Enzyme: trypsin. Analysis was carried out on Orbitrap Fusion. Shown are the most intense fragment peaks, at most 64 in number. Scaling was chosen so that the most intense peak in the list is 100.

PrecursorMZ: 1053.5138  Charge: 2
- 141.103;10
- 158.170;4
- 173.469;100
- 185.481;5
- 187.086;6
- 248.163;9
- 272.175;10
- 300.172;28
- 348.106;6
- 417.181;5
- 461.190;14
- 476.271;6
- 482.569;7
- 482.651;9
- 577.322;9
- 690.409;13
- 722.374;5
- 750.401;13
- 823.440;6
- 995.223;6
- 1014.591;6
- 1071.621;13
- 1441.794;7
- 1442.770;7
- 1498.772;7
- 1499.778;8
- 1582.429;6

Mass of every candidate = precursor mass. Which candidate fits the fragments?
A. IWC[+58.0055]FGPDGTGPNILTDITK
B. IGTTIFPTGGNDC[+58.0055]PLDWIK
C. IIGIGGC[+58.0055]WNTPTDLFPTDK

IWC[+58.0055]FGPDGTGPNILTDITK (A).

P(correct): 0.99
Ions assigned: 248.16 y2, 272.18 a2, 300.17 b2, 417.18 int FGPD, 461.19 b3, 476.27 y4, 577.32 y5, 690.41 y6, 823.44 y16²⁺, 1014.59 y9, 1071.62 y10, 1498.77 y15, 1499.78 y15 13C